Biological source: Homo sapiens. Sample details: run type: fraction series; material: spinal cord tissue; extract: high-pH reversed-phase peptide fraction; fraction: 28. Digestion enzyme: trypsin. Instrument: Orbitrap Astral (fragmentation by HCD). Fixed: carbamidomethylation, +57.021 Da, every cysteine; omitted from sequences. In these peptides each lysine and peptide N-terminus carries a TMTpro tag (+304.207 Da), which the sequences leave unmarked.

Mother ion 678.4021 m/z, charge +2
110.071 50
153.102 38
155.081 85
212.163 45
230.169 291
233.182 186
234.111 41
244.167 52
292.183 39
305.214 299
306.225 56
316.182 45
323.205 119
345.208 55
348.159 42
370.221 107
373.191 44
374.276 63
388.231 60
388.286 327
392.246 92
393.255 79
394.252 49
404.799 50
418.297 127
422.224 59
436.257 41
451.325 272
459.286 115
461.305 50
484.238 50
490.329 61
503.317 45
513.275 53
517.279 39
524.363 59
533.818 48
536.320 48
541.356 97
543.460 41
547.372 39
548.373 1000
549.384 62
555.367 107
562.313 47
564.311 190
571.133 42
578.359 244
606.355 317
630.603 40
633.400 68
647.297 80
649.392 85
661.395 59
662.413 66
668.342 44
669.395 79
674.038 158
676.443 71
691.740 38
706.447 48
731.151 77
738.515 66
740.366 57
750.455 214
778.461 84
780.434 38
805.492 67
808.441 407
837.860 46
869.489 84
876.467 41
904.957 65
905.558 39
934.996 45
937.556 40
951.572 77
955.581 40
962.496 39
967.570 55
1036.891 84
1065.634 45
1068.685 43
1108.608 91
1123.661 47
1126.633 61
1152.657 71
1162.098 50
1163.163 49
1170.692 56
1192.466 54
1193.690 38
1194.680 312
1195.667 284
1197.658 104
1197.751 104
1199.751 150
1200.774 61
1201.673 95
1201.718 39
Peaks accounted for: 451.325 -> y1 +K, 548.373 -> y2 +P, 750.455 -> y4 +AM, 459.286 -> b2 +PG, 606.355 -> b3 +F, 808.441 -> b5 +AM, 374.276 -> a1, 578.359 -> a3, 669.395 -> parent-H2O++, 305.214 -> intact tag
Rank 1: PGFAMPK [0.75]
Neutral mass: 1354.790 Da